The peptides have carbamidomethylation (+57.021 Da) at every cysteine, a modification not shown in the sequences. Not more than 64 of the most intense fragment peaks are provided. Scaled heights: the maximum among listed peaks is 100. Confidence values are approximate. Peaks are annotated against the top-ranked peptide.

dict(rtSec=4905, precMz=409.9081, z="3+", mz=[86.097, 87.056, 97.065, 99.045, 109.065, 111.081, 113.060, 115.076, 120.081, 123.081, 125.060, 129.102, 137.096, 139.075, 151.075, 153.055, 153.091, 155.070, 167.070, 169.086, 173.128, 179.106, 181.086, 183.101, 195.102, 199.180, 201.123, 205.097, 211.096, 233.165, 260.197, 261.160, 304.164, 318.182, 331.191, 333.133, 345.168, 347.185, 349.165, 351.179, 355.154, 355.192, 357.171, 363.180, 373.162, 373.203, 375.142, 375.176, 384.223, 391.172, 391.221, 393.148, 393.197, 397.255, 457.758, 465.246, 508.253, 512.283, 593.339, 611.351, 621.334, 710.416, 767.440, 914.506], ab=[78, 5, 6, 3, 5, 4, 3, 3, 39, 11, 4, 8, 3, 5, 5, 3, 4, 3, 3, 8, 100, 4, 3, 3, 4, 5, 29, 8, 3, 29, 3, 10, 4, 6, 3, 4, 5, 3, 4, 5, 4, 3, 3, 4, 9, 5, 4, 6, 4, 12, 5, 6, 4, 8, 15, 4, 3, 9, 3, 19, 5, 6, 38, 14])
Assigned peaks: {"260.197": "y2 +LK", "397.255": "y3 +H", "512.283": "y4 +D", "611.351": "y5 +V", "710.416": "y6 +V", "767.440": "y7 +G", "384.223": "y7^2", "914.506": "y8 +F", "457.758": "y8^2", "201.123": "b2 +SL", "129.102": "y1-H2O", "593.339": "y5-H2O", "173.128": "a2", "205.097": "internal FG", "233.165": "internal IF-CO", "261.160": "internal IF", "304.164": "internal FGV", "318.182": "internal IFG", "465.246": "internal VDHL", "86.097": "immonium L/I", "120.081": "immonium F"}
Matches:
1. SLIFGVVDHLK 0.99
PTMs: none
Chemical formula: C58H94N14O15
Precursor mass error: +0.1 ppm
Explained intensity: 69%
Cleavages seen: 8 of 10
Organism: Homo sapiens
Neutral mass: 1226.702 Da
Order not fixed by the main ion series: S1-L2, L10-K11

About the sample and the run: The sample was obtained from Homo sapiens. The experiment used HCD for fragmentation.